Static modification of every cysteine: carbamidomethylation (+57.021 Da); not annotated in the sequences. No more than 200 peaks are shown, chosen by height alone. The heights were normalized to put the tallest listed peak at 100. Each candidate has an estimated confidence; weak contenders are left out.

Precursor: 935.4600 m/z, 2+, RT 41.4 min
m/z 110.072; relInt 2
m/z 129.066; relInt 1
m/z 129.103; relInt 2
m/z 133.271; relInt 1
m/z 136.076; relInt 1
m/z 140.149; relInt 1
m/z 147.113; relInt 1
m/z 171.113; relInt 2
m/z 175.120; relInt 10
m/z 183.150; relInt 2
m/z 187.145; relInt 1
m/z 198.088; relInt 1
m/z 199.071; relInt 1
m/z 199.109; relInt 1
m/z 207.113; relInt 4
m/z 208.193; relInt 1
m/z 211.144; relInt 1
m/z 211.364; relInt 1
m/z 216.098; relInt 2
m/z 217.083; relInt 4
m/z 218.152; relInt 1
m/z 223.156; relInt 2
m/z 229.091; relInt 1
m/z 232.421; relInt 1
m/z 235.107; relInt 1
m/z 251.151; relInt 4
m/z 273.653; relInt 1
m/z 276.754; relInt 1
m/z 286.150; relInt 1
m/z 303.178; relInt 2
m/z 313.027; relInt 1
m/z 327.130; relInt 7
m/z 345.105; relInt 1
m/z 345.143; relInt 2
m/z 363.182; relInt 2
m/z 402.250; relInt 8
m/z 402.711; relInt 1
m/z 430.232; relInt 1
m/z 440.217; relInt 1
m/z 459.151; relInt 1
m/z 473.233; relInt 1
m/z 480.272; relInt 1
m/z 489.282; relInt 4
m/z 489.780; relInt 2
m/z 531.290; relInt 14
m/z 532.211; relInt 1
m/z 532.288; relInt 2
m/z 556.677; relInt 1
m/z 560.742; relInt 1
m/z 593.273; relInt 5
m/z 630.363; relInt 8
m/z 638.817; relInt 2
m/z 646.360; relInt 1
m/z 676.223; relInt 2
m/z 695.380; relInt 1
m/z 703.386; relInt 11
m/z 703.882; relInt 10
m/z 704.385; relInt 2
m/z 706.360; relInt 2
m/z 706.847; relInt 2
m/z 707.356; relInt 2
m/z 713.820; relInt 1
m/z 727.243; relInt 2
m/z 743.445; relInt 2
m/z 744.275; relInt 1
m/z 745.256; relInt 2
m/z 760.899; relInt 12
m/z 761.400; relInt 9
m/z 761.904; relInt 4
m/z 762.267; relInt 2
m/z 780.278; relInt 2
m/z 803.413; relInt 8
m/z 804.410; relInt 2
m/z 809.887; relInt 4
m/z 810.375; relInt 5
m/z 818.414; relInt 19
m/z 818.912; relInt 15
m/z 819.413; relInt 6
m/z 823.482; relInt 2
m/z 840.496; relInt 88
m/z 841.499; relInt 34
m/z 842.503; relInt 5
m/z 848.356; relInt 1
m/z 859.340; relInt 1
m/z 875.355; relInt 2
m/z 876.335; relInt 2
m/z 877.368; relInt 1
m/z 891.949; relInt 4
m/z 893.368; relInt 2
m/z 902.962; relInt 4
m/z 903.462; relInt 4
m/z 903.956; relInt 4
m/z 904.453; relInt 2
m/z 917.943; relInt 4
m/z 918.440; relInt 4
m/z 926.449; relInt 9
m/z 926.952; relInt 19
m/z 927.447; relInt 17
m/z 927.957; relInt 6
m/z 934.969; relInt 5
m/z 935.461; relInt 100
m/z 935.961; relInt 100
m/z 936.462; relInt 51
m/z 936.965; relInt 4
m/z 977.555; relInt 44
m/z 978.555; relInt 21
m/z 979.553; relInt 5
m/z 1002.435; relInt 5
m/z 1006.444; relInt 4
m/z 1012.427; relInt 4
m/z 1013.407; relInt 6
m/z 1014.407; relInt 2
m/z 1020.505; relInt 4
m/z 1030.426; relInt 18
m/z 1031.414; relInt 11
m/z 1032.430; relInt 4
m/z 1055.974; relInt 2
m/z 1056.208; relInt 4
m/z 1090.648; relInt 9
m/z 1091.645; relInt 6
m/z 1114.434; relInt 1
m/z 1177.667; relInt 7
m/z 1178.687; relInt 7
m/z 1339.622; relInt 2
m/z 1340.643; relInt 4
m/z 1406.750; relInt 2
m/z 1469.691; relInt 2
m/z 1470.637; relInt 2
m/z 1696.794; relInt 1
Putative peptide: SFN(+0.98)DNNSIHPLVEVQR - 98%
PTMs: deamidation on N3
Chemical formula: C80H124N24O28
Mass error: +2.0 ppm
Cleavages seen: 15 of 15
Protein match: Diphthine methyltransferase (DPH7, Q9BTV6)
Protein positions: 70-85
Organism: Homo sapiens
Observed mass: 1868.905 Da
Residues the ladder does not order: none
Identified fragments: 110.072 immonium H; 175.120 y1; 183.150 internal PL-CO; 207.113 a2; 211.144 internal PL; 223.156 internal IH-CO; 235.107 b2; 251.151 internal IH; 286.150 y2-NH3; 303.178 y2; 345.105 internal N(+0.98)DN; 402.250 y3; 459.151 internal N(+0.98)DNN; 480.272 y8-H2O^2; 489.282 y8^2; 489.780 y8^2 M+1; 531.290 y4; 630.363 y5; 646.360 y11^2; 676.223 b6-NH3; 703.386 y12^2; 703.882 y12^2 M+1; 704.385 y12^2 M+2; 743.445 y6; 760.899 y13^2; 761.400 y13^2 M+1; 761.904 y13^2 M+2; 762.267 b7-H2O; 780.278 b7; 809.887 y14-NH3^2; 818.414 y14^2; 818.912 y14^2 M+1; 819.413 y14^2 M+2; 823.482 y7-NH3; 840.496 y7; 841.499 y7 M+1; 842.503 y7 M+2; 875.355 b8-H2O; 876.335 b8-NH3; 891.949 y15^2; 893.368 b8; 926.449 p-H2O^2; 926.952 p-NH3^2; 927.447 p-NH3^2 M+1; 927.957 p-NH3^2 M+2; 935.461 p^2; 935.961 p^2 M+1; 936.462 p^2 M+2; 936.965 p^2 M+3; 977.555 y8; 978.555 y8 M+1; 979.553 y8 M+2; 1002.435 a9; 1012.427 b9-H2O; 1013.407 b9-NH3; 1014.407 b9-NH3 M+1; 1030.426 b9; 1090.648 y9; 1091.645 y9 M+1; 1177.667 y10; 1339.622 b12

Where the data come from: The sample was obtained from Homo sapiens. Spectra were acquired by HCD fragmentation.